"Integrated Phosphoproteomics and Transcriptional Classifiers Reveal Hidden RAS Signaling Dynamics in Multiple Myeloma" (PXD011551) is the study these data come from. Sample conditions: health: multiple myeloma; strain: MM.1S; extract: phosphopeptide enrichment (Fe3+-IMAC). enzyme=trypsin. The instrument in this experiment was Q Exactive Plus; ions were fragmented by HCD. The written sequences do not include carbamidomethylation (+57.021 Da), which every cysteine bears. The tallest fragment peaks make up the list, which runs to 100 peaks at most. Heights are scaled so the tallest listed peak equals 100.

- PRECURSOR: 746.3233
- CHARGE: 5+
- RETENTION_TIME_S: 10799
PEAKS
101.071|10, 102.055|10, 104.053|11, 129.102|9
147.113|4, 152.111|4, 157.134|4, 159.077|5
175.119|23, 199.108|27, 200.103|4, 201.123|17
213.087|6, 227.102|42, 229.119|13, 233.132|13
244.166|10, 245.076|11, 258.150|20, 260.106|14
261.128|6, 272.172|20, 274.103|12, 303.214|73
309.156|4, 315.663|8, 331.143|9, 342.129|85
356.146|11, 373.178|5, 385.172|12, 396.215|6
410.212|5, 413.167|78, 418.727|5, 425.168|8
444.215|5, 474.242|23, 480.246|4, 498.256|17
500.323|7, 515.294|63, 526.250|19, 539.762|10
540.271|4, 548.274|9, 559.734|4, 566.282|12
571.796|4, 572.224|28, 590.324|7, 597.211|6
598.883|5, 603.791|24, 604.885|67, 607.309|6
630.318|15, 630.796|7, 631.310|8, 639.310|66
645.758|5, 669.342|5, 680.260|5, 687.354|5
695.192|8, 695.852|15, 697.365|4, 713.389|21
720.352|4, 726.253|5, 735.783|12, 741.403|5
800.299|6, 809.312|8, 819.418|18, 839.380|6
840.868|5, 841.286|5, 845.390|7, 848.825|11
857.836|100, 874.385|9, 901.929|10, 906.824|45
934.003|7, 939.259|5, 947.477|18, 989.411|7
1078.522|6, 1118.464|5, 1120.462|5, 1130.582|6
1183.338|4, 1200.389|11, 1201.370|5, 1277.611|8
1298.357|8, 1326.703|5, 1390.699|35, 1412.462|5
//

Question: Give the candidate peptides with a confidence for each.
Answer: M[+15.9949]LPHAPGVQMQAIPEDAIPEES[+79.9663]GDEDEDDPDKR (firm)

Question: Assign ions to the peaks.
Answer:
175.12  y1
303.21  y2
152.11  y2²⁺
515.29  y4
258.15  y4²⁺
630.32  y5
315.66  y5²⁺
373.18  y6²⁺
874.39  y7
989.41  y8
1118.46  y9
559.73  y9²⁺
645.76  y11²⁺
906.82  y15²⁺
604.89  y15³⁺
261.13  b2
720.35  b7
819.42  b8
410.21  b8²⁺
947.48  b9
474.24  b9²⁺
1078.52  b10
539.76  b10²⁺
603.79  b11²⁺
1277.61  b12
639.31  b12²⁺
1390.70  b13
695.85  b13²⁺
901.93  b17²⁺
809.31  y14-H3PO4²⁺
857.84  y15-H3PO4²⁺
1120.46  y20-H3PO4²⁺
630.80  b12-NH3²⁺
1326.70  b13-CH4SO
233.13  a2
199.11  int PE-CO
200.10  int QA
213.09  int DP
227.10  int PE
245.08  int ED
260.11  int QM
331.14  int MQA
342.13  int PED
356.15  int PEE
413.17  int PEDA
526.25  int PEDAI
695.19  int PEES[+79.9663]GD
101.07  imm(Q)
102.06  imm(E)
104.05  imm(M)

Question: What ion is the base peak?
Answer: Peak m/z 857.836 -> y15-H3PO4²⁺: the last 15 residues (PEESGDEDEDDPDKR), charge 2+ after loss of phosphoric acid.